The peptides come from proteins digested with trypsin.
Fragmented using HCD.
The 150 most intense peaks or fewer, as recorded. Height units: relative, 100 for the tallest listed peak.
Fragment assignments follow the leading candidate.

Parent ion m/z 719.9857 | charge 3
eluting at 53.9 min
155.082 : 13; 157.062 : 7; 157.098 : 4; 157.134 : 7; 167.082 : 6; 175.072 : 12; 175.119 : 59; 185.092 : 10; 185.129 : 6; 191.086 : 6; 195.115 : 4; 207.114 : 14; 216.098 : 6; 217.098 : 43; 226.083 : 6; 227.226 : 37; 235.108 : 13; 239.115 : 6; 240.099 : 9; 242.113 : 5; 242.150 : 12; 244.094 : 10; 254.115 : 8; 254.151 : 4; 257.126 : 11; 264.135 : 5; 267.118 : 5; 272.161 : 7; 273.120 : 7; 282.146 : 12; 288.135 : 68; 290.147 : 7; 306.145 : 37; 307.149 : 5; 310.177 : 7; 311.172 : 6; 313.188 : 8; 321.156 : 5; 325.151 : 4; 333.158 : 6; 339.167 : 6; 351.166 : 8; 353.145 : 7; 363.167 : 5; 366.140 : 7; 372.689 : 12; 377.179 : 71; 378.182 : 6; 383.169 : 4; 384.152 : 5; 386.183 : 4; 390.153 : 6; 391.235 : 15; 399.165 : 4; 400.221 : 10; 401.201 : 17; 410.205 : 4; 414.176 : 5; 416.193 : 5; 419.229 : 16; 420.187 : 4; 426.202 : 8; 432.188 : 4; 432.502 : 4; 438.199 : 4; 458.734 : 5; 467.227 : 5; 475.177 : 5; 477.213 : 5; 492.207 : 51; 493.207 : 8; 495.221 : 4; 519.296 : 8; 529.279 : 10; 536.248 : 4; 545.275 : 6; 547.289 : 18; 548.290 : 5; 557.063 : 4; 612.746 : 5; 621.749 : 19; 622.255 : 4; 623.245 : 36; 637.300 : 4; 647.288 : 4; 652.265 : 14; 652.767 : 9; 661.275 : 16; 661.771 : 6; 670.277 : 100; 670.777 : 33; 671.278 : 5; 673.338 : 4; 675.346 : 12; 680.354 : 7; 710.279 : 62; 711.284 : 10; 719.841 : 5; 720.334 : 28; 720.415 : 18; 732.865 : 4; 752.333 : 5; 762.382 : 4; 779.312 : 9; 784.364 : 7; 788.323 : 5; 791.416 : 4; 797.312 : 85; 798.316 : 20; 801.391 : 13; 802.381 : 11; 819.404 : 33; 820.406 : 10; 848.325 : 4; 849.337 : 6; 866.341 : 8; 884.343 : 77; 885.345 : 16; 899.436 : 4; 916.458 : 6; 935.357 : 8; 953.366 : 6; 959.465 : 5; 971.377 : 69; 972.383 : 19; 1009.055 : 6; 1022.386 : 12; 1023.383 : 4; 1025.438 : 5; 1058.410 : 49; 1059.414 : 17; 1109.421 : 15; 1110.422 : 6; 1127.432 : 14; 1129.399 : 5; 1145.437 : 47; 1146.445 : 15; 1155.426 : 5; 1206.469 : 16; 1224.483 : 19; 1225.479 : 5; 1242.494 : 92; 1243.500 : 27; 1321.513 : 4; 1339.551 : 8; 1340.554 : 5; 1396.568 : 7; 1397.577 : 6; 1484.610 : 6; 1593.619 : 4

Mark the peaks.
| m/z | ion |
|---|---|
| 175.12 | y1 +R |
| 290.15 | y2 +D |
| 377.18 | y3 +S |
| 492.21 | y4 +D |
| 623.25 | y5 +M |
| 710.28 | y6 +S |
| 797.31 | y7 +S |
| 884.34 | y8 +S |
| 971.38 | y9 +S |
| 1058.41 | y10 +S |
| 1145.44 | y11 +S |
| 1242.49 | y12 +P |
| 621.75 | y12^2 |
| 1339.55 | y13 +P |
| 670.28 | y13^2 |
| 1396.57 | y14 +G |
| 235.11 | b2 +FS |
| 306.15 | b3 +A |
| 419.23 | b4 +L |
| 547.29 | b5 +Q |
| 675.35 | b6 +Q |
| 762.38 | b7 +S |
| 819.40 | b8 +G |
| 916.46 | b9 +P |
| 273.12 | y2-NH3 |
| 475.18 | y4-NH3 |
| 390.15 | y7-H2O^2 |
| 866.34 | y8-H2O |
| 953.37 | y9-H2O |
| 1127.43 | y11-H2O |
| 1224.48 | y12-H2O |
| 612.75 | y12-H2O^2 |
| 661.28 | y13-H2O^2 |
| 217.10 | b2-H2O |
| 288.14 | b3-H2O |
| 529.28 | b5-H2O |
| 801.39 | b8-H2O |
| 802.38 | b8-NH3 |
| 899.44 | b9-NH3 |
| 207.11 | a2 |
| 391.24 | a4 |
| 519.30 | a5 |
| 155.08 | internal GP |
| 157.06 | internal SS-H2O |
| 157.10 | internal PS-CO |
| 157.13 | internal AL-CO |
| 167.08 | internal PS-H2O |
| 175.07 | internal SS |
| 185.09 | internal PS |
| 185.13 | internal AL |
| 195.12 | internal PP |
| 216.10 | internal QS |
| 242.11 | internal SGP |
| 242.15 | internal LQ |
| 254.15 | internal SAL-H2O |
| 257.13 | internal QQ |
| 264.14 | internal PPS-H2O |
| 272.16 | internal SAL |
| 282.15 | internal PPS |
| 313.19 | internal ALQ |
| 339.17 | internal SGPP |
| 400.22 | internal SALQ |
| 307.15 | b3 13C |
| 378.18 | y3 13C |
| 493.21 | y4 13C |
| 548.29 | b5 13C |
| 622.26 | y12^2 13C |
| 661.77 | y13-H2O^2 13C |
| 670.78 | y13^2 13C |
| 671.28 | y13^2 13C2 |
| 711.28 | y6 13C |
| 798.32 | y7 13C |
| 820.41 | b8 13C |
| 885.35 | y8 13C |
| 972.38 | y9 13C |
| 1059.41 | y10 13C |
| 1146.45 | y11 13C |
| 1225.48 | y12-H2O 13C |
| 1243.50 | y12 13C |
| 1340.55 | y13 13C |
| 1397.58 | y14 13C |

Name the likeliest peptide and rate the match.
1. FSALQQSGPPSSSSSSMDSDR | 99%

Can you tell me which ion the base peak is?
m/z 670.277 is due to y13^2, that is, the last 13 residues (PPSSSSSSMDSDR), charge 2+.